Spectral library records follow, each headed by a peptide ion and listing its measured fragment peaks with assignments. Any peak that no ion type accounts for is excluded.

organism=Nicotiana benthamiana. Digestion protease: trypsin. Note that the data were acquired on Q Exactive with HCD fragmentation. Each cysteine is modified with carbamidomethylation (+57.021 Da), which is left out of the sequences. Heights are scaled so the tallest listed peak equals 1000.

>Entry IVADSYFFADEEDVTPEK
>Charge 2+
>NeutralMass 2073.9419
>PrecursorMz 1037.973
Ion m/z,Height,Annotation
185.164,1000,a2
213.159,831,b2
227.102,140,internal PE
251.103,74,internal SY
274.103,128,internal ADS
276.155,89,y2
284.195,138,b3
286.139,77,internal VAD
348.117,76,internal DSY-H2O
366.130,98,internal DSY
373.208,889,y3
398.170,102,internal SYF
399.224,199,b4
437.165,89,internal ADSY
474.254,650,y4
573.325,240,y5
688.349,127,y6
817.390,118,y7
946.439,243,y8
1061.463,423,y9
1132.497,730,y10
1279.566,971,y11
1426.636,777,y12
1589.692,269,y13
1590.703,298,y13 M+1
1791.751,136,y15
1862.780,296,y16
END
ID confidence: high, 99%

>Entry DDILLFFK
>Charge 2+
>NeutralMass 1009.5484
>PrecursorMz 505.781
Ion m/z,Height,Annotation
203.066,440,a2
231.061,499,b2
276.170,116,y2-H2O
294.181,889,y2
316.150,86,a3
340.258,73,internal ILL
344.145,319,b3
374.244,256,internal LLF
441.248,614,y3
457.228,60,b4
554.333,667,y4
667.417,1000,y5
780.499,297,y6
END
ID confidence: high, 99%

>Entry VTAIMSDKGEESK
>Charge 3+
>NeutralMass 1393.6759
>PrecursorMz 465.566
Ion m/z,Height,Annotation
173.092,325,y3-H2O^2
173.128,673,a2
183.112,197,b2-H2O
201.123,373,b2
234.144,411,y2
254.149,148,b3-H2O
286.175,228,internal TAI
440.208,175,y8^2
505.726,576,y9^2
549.253,234,y5
562.268,359,y10^2
597.785,531,y11^2
648.314,493,y12^2
677.348,286,y6
792.374,252,y7
861.394,88,y8-H2O
879.404,862,y8
992.425,138,y9-H2O
1010.444,1000,y9
1123.530,174,y10
END
ID confidence: high, 99%

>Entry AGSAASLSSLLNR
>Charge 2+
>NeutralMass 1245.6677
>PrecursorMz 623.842
Ion m/z,Height,Annotation
159.076,87,internal SA
173.128,133,internal SL-CO
175.119,210,y1
198.087,286,b3-H2O
201.123,92,internal SL
216.097,199,b3
259.139,82,a4
269.124,261,b4-H2O
287.134,162,b4
289.161,76,y2
330.178,55,a5
340.159,98,b5-H2O
358.172,83,b5
402.245,124,y3
427.194,85,b6-H2O
445.206,58,b6
515.325,91,y4
602.366,239,y5
614.833,72,parent-H2O^2
689.393,776,y6
802.476,383,y7
889.508,1000,y8
942.535,54,y9-H2O
960.545,541,y9
1031.583,107,y10
END
ID confidence: high, 99%

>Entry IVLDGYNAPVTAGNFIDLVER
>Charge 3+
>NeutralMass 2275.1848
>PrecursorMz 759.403
Ion m/z,Height,Annotation
169.133,195,internal PV-CO
173.092,211,internal TA
175.119,350,y1
185.165,1000,a2
197.129,316,internal PV
201.123,193,internal VT
212.102,230,internal TAG-H2O
213.159,737,b2
230.113,149,internal TAG
280.165,266,internal PVT-H2O
298.177,192,internal PVT
516.315,422,y4
631.341,702,y5
744.425,780,y6
775.399,152,b7
846.435,508,b8
891.495,415,y7
1005.540,262,y8
1042.548,133,b10
1045.533,198,y9-NH3
1062.558,910,y9
1133.594,366,y10
1217.621,146,y11-NH3
1234.641,444,y11
1430.756,309,y13
END
ID confidence: high, 99%